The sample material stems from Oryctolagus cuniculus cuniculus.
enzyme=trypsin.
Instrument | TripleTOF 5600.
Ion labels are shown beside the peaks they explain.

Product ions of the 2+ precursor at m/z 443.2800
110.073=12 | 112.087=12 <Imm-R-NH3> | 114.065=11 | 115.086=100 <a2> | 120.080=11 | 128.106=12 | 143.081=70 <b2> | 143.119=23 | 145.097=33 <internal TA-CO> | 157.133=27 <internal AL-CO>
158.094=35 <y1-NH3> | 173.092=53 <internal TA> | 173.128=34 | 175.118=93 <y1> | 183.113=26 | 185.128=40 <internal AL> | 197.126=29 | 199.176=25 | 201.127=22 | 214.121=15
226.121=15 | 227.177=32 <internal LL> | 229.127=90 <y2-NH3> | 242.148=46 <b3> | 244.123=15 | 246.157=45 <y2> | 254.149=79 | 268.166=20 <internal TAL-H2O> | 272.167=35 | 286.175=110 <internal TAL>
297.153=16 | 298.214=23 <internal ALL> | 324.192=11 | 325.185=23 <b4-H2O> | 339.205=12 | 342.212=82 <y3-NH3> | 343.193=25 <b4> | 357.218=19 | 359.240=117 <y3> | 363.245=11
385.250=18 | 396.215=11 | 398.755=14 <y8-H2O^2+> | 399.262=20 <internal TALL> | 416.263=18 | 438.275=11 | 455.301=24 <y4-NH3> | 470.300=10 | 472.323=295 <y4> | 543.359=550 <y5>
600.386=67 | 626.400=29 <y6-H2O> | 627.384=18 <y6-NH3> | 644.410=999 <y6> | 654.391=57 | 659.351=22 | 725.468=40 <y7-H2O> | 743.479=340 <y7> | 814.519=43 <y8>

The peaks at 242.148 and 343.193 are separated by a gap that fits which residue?
Gap of 101.045 observed, consistent with residue mass 101.048 for threonine (T).

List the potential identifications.
AAVTALLAR (0.99)